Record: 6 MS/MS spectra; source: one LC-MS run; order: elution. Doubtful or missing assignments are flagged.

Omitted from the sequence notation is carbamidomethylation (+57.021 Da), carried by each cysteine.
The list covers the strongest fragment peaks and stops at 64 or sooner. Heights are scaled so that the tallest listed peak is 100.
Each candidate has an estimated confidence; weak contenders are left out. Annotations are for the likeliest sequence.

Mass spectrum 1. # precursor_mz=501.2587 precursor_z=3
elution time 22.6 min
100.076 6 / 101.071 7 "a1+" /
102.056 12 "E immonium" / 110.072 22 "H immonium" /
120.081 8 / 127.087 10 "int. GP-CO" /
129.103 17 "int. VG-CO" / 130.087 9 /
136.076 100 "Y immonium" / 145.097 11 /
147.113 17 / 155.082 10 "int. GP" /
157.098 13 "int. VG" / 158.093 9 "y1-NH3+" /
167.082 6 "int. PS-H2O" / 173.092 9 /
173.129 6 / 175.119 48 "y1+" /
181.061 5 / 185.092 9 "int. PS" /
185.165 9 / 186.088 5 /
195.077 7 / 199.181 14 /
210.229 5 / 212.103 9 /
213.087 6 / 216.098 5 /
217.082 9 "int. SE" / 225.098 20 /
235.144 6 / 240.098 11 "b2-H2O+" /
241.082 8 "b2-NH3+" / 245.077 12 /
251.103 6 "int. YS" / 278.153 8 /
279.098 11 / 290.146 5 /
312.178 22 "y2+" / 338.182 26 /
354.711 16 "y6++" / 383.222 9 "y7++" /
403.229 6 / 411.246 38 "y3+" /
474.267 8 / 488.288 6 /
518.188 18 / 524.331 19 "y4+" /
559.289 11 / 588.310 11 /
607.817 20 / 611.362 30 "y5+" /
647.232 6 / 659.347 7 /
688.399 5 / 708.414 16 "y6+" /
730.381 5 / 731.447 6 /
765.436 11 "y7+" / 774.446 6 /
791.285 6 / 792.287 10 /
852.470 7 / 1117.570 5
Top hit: QEYSEVGPSIVHR isolated at M+1
Estimated confidence: fairly confident, 90%
Runners-up: nothing close

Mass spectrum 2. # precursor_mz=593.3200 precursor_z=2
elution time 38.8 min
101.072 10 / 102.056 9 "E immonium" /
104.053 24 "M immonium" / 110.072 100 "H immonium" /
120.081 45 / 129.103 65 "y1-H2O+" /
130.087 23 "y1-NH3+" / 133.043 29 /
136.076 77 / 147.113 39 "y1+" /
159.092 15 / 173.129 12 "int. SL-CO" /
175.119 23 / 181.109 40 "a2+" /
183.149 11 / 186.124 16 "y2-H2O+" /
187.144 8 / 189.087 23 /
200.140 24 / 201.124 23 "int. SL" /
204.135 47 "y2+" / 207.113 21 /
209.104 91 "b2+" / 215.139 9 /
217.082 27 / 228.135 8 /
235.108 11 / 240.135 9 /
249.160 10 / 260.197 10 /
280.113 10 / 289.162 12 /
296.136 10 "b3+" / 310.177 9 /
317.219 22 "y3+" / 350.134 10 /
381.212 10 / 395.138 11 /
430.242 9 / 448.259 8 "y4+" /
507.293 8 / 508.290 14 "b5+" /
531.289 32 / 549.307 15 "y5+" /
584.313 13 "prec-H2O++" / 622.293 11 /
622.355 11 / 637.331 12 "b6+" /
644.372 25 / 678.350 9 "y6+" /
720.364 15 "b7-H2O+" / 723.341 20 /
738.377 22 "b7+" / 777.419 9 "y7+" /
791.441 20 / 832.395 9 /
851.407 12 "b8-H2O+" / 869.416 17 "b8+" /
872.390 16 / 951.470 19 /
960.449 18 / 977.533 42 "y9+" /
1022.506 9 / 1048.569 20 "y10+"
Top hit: HASLVETMLGK
Estimated confidence: confident, 99%
Runners-up: nothing close

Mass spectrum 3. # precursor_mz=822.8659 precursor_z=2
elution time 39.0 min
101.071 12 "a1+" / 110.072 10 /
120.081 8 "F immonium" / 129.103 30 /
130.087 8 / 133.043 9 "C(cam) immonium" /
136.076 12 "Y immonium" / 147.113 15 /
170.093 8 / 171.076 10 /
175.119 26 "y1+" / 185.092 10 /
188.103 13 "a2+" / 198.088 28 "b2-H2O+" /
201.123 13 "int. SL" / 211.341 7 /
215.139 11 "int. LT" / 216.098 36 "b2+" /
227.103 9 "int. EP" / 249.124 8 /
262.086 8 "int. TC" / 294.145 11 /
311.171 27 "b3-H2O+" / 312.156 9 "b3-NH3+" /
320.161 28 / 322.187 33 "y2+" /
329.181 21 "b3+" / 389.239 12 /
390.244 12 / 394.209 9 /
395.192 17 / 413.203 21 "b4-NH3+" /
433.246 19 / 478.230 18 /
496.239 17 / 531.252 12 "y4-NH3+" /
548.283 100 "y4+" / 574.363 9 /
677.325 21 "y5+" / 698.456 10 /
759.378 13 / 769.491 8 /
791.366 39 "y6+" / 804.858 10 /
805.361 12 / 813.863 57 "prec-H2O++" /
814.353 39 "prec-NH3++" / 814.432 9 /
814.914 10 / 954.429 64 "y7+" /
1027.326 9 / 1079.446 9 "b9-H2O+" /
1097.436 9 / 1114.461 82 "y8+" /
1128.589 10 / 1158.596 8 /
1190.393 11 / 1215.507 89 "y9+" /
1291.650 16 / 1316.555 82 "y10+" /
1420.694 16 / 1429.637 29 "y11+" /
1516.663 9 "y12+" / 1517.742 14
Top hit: QSLTTCYNEPEFR
Estimated confidence: confident, 99%
Runners-up: nothing close

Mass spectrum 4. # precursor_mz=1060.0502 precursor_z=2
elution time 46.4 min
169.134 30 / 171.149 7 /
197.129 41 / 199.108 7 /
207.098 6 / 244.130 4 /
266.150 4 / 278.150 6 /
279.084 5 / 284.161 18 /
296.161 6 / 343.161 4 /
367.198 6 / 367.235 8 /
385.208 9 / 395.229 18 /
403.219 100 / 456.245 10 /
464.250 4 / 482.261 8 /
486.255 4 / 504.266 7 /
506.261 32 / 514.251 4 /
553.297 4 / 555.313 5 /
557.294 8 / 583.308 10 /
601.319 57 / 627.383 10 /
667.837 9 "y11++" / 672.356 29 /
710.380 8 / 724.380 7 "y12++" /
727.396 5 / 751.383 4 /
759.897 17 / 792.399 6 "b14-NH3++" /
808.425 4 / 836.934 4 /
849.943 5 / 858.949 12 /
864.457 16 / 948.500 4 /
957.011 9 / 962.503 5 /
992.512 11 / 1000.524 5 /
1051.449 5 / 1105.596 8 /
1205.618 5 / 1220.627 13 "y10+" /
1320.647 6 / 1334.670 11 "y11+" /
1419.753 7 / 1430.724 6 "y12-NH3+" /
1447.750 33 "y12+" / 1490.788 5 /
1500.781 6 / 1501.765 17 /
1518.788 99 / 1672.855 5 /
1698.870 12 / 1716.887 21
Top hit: APCLKTLNIEGCRSITER isolated at M+1
Estimated confidence: tentative, 60%
Runners-up: something else (tentative, 40%)

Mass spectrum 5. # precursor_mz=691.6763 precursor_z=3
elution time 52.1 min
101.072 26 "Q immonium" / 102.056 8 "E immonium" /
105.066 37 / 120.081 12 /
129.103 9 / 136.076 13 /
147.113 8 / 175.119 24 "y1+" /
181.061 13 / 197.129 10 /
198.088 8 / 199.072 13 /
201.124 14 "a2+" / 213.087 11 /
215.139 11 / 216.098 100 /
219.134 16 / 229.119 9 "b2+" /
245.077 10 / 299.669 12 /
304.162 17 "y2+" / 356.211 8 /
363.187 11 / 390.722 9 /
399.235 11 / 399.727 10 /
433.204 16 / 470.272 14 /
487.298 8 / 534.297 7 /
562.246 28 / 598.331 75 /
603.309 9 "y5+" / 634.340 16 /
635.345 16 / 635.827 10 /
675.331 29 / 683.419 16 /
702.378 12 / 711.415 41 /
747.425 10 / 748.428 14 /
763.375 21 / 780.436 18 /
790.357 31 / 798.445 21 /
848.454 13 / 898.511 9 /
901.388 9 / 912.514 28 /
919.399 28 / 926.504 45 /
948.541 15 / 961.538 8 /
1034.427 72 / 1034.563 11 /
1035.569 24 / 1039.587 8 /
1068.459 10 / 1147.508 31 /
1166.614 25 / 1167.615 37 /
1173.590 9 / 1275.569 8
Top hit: DLQQIIEELEEELDAER isolated at M+1
Estimated confidence: leaning, 65%
Runners-up: something else (doubtful, 35%)

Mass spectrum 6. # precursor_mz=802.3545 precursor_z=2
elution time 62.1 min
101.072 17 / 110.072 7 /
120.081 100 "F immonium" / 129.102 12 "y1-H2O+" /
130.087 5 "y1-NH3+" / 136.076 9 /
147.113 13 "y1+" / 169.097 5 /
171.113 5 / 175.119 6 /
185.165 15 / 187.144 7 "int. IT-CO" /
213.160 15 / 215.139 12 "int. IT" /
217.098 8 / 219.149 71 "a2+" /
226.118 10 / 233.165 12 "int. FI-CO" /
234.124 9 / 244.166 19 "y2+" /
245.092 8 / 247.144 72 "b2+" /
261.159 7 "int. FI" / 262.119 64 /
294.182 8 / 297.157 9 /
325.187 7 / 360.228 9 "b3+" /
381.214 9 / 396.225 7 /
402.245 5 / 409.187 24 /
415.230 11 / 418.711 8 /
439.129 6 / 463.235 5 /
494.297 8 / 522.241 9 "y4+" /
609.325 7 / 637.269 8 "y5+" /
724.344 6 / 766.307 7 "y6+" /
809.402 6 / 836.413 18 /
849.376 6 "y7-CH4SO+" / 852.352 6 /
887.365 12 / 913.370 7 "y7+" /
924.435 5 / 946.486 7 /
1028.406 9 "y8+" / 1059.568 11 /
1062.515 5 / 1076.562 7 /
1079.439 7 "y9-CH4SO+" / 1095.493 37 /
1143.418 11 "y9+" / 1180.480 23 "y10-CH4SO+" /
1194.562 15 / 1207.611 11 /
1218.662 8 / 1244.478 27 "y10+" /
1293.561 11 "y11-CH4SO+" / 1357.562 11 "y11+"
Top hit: VFITDN[Deamidated]FEDM[Oxidation]MPK
Estimated confidence: tentative, 55%
Runners-up: VFITDN[Deamidated]FEDMM[Oxidation]PK (tentative, 40%)
The peaks do not settle the modification site.

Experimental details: Digestion enzyme: trypsin. For these measurements the instrument was Q Exactive HF.